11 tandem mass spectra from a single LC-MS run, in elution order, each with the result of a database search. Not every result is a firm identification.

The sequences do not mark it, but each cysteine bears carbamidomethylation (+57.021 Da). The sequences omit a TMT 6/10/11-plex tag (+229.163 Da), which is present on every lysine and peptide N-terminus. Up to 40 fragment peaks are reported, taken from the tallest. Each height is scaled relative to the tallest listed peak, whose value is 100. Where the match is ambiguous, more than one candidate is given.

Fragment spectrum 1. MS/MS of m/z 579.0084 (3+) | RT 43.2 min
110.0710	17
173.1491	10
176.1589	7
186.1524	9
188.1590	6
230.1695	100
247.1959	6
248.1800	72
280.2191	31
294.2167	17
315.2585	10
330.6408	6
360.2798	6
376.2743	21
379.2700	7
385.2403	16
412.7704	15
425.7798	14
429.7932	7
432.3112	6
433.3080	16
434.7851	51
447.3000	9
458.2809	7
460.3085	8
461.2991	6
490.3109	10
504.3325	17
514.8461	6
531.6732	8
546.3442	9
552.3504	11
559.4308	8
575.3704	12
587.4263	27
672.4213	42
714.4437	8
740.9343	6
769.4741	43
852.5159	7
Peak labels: 230.1695 (intact tag); 294.2167 (b(1)++); 376.2743 (y(1)); 385.2403 (y(5)++); 434.7851 (b(4)-H3PO4++); 504.3325 (y(2)); 546.3442 (parent-H3PO4+++); 559.4308 (a(1)); 575.3704 (y(3)); 587.4263 (b(1)); 672.4213 (y(4)); 769.4741 (y(5)); 852.5159 (y(6)-H3PO4)
Suggested sequence: KPTT[Phospho]PPAQK (probable, 90%); or KPT[Phospho]TPPAQK (unlikely, 10%)
Positional isomers that this scan does not fully resolve.

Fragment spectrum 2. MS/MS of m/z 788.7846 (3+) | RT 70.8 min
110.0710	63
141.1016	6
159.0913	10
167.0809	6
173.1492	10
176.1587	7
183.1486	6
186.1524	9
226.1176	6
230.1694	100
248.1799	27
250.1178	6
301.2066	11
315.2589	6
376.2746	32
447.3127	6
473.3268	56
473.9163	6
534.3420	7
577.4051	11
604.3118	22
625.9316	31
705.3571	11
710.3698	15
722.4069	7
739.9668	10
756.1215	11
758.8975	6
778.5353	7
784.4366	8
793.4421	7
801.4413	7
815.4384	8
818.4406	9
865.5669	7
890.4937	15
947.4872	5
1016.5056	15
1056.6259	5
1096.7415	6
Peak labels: 230.1694 (intact tag); 301.2066 (b(1)); 376.2746 (y(1)); 473.3268 (y(2)); 577.4051 (y(6)++); 604.3118 (b(4)); 625.9316 (y(7)++); 705.3571 (b(5)); 756.1215 (parent-H3PO4+++); 778.5353 (int PPKII); 784.4366 (b(11)-H3PO4++); 818.4406 (b(6)); 947.4872 (b(7)); 1016.5056 (b(8)-H3PO4)
Suggested sequence: ATSDTLES[Phospho]PPKIIPK (confident, 99%)

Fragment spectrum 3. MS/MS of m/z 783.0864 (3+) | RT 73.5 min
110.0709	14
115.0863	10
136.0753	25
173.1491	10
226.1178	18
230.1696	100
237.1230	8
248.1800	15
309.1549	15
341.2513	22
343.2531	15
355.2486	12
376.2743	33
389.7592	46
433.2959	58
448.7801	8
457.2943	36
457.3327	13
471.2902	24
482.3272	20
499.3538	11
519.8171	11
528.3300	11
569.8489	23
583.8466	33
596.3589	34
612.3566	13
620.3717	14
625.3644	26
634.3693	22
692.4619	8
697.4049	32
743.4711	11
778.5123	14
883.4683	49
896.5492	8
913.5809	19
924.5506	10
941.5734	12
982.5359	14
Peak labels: 136.0753 (imm Y); 226.1178 (int PQ); 230.1696 (intact tag); 343.2531 (b(1)); 355.2486 (b(4)++); 376.2743 (y(1)); 389.7592 (b(5)-H3PO4++); 433.2959 (y(2)); 471.2902 (b(6)-H3PO4++); 482.3272 (b(2)-NH3); 499.3538 (b(2)); 519.8171 (b(7)-H3PO4++); 583.8466 (b(8)-H3PO4++); 596.3589 (y(3)); 634.3693 (b(9)-H3PO4++); 692.4619 (b(4)-NH3); 697.4049 (y(4)); 778.5123 (b(5)-H3PO4); 883.4683 (y(6)); 941.5734 (b(6)-H3PO4); 982.5359 (y(7))
Suggested sequence: LRPLS[Phospho]YPQTVGETYGK (confident, 99%)

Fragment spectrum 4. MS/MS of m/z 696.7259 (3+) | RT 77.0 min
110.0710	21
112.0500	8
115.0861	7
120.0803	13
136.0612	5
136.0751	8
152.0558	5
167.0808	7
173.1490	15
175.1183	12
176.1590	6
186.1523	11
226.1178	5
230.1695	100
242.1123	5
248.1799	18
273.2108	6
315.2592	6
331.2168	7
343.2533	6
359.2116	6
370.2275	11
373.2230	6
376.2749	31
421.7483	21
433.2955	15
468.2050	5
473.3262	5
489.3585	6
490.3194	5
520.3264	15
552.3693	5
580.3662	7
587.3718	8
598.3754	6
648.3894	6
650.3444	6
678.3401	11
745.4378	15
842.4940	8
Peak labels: 230.1695 (intact tag); 242.1123 (int PSG); 273.2108 (a(1)); 370.2275 (b(2)-H3PO4); 373.2230 (y(5)++); 376.2749 (y(1)); 421.7483 (y(6)++); 433.2955 (y(2)); 468.2050 (b(2)); 520.3264 (y(3)); 580.3662 (b(4)-H3PO4); 648.3894 (y(4)); 650.3444 (a(4)); 678.3401 (b(4)); 745.4378 (y(5)); 842.4940 (y(6))
Suggested sequence: AS[Phospho]PLPSGLLTPPQSGK (probable, 90%)

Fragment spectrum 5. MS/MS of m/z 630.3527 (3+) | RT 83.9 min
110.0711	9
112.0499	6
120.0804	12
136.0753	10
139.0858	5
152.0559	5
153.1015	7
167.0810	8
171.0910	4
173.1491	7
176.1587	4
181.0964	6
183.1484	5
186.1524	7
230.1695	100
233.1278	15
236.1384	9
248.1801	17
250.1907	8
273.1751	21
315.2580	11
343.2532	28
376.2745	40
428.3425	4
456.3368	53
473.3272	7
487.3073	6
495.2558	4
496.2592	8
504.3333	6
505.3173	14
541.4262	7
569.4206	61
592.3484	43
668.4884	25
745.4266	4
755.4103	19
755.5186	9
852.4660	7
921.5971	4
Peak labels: 136.0753 (imm Y); 230.1695 (intact tag); 315.2580 (a(1)); 343.2532 (b(1)); 376.2745 (y(1)); 428.3425 (a(2)); 456.3368 (b(2)); 487.3073 (y(2)-H2O); 505.3173 (y(2)); 541.4262 (a(3)); 569.4206 (b(3)); 592.3484 (y(3)); 668.4884 (b(4)); 755.4103 (y(4)); 755.5186 (b(5)); 852.4660 (y(5))
Suggested sequence: LLIVSTT[Phospho]PYSEK (likely, 80%); or LLIVST[Phospho]TPYSEK (unlikely, 15%)
Positional isomers that this scan does not fully resolve.

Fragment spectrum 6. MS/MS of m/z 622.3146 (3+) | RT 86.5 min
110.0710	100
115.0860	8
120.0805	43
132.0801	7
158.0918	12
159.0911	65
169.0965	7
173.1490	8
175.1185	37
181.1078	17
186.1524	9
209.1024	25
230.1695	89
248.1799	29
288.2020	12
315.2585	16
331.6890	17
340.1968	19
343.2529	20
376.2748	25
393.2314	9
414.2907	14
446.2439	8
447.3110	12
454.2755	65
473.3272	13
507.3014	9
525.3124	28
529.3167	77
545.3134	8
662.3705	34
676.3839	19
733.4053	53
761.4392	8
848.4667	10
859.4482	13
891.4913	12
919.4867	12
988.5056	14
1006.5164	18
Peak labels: 110.0710 (imm H); 120.0805 (imm F); 158.0918 (y(1)-NH3); 159.0911 (imm W); 169.0965 (int AP); 175.1185 (y(1)); 181.1078 (int HA-CO); 209.1024 (int HA); 230.1695 (intact tag); 288.2020 (y(2)); 315.2585 (a(1)); 331.6890 (y(6)-H3PO4++); 343.2529 (b(1)); 414.2907 (b(2)); 454.2755 (y(4)-H3PO4); 525.3124 (y(5)-H3PO4); 529.3167 (b(3)); 662.3705 (y(6)-H3PO4); 676.3839 (b(4)); 733.4053 (b(5)); 761.4392 (y(7)-H3PO4); 848.4667 (y(8)-H3PO4); 891.4913 (a(6)); 919.4867 (b(6)); 988.5056 (b(7)-H2O); 1006.5164 (b(7))
Suggested sequence: IADFGWSVHAPS[Phospho]LR (confident, 99%)

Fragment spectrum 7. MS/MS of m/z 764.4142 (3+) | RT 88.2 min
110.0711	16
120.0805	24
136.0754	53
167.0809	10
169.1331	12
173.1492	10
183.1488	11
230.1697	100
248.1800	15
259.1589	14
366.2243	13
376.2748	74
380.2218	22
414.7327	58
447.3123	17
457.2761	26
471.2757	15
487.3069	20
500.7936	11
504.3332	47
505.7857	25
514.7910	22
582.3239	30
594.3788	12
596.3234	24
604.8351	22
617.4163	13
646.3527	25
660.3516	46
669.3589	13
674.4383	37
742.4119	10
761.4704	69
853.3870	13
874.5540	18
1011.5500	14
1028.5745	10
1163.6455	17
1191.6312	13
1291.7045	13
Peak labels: 136.0754 (imm Y); 230.1697 (intact tag); 259.1589 (b(2)++); 376.2748 (y(1)); 380.2218 (b(4)++); 414.7327 (b(5)-H3PO4++); 471.2757 (b(6)-H3PO4++); 487.3069 (y(2)-NH3); 504.3332 (y(2)); 514.7910 (b(7)-H3PO4++); 596.3234 (b(8)-H3PO4++); 617.4163 (y(3)); 660.3516 (b(9)-H3PO4++); 674.4383 (y(4)); 742.4119 (b(4)-NH3); 761.4704 (y(5)); 874.5540 (y(6)); 1028.5745 (b(7)-H3PO4); 1191.6312 (b(8)-H3PO4)
Suggested sequence: MRLES[Phospho]LSYQLSGLQK (confident, 99%)

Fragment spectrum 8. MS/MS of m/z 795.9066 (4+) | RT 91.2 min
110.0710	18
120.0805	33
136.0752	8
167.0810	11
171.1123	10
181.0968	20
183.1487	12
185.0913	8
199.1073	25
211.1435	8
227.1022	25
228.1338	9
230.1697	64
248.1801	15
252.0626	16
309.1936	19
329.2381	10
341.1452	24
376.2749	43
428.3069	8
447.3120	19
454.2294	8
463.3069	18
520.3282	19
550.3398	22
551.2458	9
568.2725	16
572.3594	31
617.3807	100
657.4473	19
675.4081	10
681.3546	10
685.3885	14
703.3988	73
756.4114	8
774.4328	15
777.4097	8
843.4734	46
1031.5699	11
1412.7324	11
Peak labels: 120.0805 (imm F); 199.1073 (int PE-CO); 227.1022 (int PE); 228.1338 (int NL); 230.1697 (intact tag); 309.1936 (y(4)++); 329.2381 (b(1)); 341.1452 (int PEN); 376.2749 (y(1)); 428.3069 (b(2)); 454.2294 (int PENL); 463.3069 (y(2)); 520.3282 (y(3)); 568.2725 (int PENLN); 572.3594 (b(4)); 617.3807 (y(4)); 675.4081 (a(5)); 681.3546 (int PENLNL); 685.3885 (b(5)-H2O); 703.3988 (b(5)); 843.4734 (y(6)); 1412.7324 (b(14)-H3PO4)
Suggested sequence: VVGSMPT[Phospho]AGSAGSVPENLNLFPEPGSK (possible, 45%); or VVGSMPTAGS[Phospho]AGSVPENLNLFPEPGSK (unlikely, 25%); or VVGSMPTAGSAGS[Phospho]VPENLNLFPEPGSK (unlikely, 15%)
Positional isomers that this scan does not fully resolve.

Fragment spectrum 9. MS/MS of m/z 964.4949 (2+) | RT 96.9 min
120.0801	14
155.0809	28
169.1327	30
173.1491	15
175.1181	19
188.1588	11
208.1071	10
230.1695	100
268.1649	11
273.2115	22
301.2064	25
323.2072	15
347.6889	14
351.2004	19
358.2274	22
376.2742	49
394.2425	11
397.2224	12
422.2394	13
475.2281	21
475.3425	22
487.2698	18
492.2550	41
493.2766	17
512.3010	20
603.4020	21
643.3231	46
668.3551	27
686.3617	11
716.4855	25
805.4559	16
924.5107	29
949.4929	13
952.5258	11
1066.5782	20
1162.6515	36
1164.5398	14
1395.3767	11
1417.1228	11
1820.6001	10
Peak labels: 120.0801 (imm F); 175.1181 (y(1)); 230.1695 (intact tag); 268.1649 (int LPG); 273.2115 (a(1)); 301.2064 (b(1)); 358.2274 (b(2)); 475.2281 (y(4)-NH3); 492.2550 (y(4)); 512.3010 (b(4)); 668.3551 (b(6)-H3PO4); 805.4559 (y(7)); 952.5258 (y(8)); 1162.6515 (y(10))
Suggested sequence: AGPGSS[Phospho]PLFSLLPGYR (likely, 80%); or AGPGS[Phospho]SPLFSLLPGYR (unlikely, 20%)
Positional isomers that this scan does not fully resolve.

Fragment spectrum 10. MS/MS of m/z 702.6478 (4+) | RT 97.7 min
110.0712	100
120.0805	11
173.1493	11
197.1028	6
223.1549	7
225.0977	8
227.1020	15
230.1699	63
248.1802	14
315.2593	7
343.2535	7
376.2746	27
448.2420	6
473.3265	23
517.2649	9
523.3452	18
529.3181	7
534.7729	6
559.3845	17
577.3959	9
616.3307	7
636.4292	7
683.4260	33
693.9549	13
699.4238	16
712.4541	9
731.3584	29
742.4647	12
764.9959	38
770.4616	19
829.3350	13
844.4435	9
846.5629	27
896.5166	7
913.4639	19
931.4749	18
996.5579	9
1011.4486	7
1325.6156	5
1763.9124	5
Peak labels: 110.0712 (imm H); 120.0805 (imm F); 197.1028 (int SH-CO); 225.0977 (int SH); 230.1699 (intact tag); 376.2746 (y(1)); 448.2420 (b(2)); 517.2649 (b(3)-H3PO4); 523.3452 (y(2)); 534.7729 (b(8)-H3PO4++); 616.3307 (b(12)+++); 636.4292 (y(3)); 683.4260 (int PLKD); 731.3584 (b(5)-H3PO4); 764.9959 (y(9)++); 829.3350 (b(5)); 844.4435 (b(6)-H3PO4); 846.5629 (y(5)); 931.4749 (b(7)-H3PO4); 1011.4486 (b(7)-H2O)
Suggested sequence: SMS[Phospho]VDLSHIPLKDPLLFK (confident, 98%)

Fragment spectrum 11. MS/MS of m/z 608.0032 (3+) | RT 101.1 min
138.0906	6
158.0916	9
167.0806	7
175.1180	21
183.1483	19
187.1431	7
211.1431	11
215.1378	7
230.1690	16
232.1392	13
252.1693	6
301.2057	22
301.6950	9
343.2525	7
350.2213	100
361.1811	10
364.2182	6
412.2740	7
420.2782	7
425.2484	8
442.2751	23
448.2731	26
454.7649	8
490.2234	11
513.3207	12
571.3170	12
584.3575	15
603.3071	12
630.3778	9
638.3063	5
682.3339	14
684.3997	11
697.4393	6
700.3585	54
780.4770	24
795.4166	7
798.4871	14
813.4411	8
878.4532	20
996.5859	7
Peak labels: 158.0916 (y(1)-NH3); 175.1180 (y(1)); 183.1483 (int LP-CO); 187.1431 (int IT-CO); 211.1431 (int LP); 215.1378 (int IT); 230.1690 (intact tag); 232.1392 (y(2)); 343.2525 (b(1)); 361.1811 (y(3)); 412.2740 (b(2)-H3PO4); 454.7649 (y(8)-H2O++); 490.2234 (y(4)); 513.3207 (b(3)-H3PO4); 584.3575 (b(4)-H3PO4); 603.3071 (y(5)); 682.3339 (b(4)); 697.4393 (b(5)-H3PO4); 700.3585 (y(6)); 795.4166 (b(5)); 798.4871 (b(6)-H3PO4); 813.4411 (y(7)); 878.4532 (b(6)-H2O)
Suggested sequence: LS[Phospho]TAITLLPLEEGR (probable, 85%); or LST[Phospho]AITLLPLEEGR (unlikely, 15%)
Positional isomers that this scan does not fully resolve.

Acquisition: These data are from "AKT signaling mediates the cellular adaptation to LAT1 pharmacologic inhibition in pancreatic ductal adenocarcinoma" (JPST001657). Sample source (organism): Homo sapiens. The digesting enzyme was trypsin. For these measurements the instrument was Q Exactive.